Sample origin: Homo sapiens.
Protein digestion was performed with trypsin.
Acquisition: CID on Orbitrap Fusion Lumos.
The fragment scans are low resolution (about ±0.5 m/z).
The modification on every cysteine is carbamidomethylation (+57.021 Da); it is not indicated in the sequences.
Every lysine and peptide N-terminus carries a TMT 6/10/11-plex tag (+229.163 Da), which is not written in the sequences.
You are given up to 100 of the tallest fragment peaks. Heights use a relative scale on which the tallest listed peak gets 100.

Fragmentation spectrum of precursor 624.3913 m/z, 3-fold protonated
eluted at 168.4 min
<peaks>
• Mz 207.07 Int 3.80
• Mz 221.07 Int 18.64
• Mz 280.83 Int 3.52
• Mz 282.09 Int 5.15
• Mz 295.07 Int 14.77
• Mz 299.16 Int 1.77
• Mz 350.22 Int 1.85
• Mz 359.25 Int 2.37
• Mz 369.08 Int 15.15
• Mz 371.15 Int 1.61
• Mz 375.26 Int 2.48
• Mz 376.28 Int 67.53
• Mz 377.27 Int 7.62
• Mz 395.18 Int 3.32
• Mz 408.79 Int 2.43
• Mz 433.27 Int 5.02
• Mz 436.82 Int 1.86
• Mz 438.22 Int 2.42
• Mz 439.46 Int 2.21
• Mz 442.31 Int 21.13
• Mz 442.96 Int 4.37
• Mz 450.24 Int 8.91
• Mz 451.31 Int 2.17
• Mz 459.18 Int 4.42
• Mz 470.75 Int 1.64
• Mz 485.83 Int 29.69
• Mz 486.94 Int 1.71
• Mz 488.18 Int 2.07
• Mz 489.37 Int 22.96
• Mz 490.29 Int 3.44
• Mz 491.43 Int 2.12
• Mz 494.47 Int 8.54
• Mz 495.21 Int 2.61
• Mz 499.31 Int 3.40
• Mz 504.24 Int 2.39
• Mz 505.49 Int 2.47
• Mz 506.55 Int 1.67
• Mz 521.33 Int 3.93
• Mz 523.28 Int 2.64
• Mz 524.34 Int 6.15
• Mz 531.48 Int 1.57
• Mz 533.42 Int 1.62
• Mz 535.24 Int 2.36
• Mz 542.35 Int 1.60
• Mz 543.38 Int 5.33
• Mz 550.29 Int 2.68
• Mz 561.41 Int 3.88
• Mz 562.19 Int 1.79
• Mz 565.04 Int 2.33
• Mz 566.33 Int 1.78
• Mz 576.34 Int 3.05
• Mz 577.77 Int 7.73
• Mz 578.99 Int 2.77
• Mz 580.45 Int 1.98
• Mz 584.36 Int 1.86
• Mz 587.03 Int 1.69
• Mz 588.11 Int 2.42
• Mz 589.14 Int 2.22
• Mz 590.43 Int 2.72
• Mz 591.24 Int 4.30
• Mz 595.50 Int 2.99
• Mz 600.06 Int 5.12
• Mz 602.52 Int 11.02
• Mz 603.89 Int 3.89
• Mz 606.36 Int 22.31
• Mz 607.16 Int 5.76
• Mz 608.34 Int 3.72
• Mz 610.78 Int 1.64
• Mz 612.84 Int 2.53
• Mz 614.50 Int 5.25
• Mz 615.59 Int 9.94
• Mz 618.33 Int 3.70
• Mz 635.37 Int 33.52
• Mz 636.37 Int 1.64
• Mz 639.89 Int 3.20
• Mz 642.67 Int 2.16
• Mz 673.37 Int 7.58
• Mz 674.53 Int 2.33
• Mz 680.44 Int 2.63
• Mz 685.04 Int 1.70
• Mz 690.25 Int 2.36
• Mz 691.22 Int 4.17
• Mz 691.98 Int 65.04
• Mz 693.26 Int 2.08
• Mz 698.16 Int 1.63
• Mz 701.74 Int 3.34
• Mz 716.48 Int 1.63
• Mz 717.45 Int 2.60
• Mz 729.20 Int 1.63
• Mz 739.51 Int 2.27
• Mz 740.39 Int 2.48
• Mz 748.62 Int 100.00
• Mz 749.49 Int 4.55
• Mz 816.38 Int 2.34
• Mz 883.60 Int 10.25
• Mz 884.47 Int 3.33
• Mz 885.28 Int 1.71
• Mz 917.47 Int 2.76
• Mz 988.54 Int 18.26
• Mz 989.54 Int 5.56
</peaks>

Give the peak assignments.
376.28 is y1+ +K, 489.37 is y2+ +L, 602.52 is y3+ +L, 883.60 is y6+ +PIA, 442.31 is y6++, 717.45 is b4+, 816.38 is b5+ +V, 917.47 is b6+ +T, 988.54 is b7+ +A, 635.37 is b10++ +PIA, 691.98 is b11++ +L, 748.62 is b12++ +L, 450.24 is b6-H2O++, 485.83 is b7-H2O++, 377.27 is y1+ isotope, 490.29 is y2+ isotope, 884.47 is y6+ isotope, 989.54 is b7+ isotope

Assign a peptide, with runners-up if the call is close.
MGLWVTAPIALLK
Conf.: 0.99

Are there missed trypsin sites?
No.

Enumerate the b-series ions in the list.
b4, b5, b6, b7, b10, b11 and b12.

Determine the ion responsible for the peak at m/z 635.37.
That's b10++ at m/z 635.37, in other words the first 10 residues (MGLWVTAPIA), charge 2+.

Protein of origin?
CDP-diacylglycerol--inositol 3-phosphatidyltransferase (CDIPT, O14735), residues 174 to 186.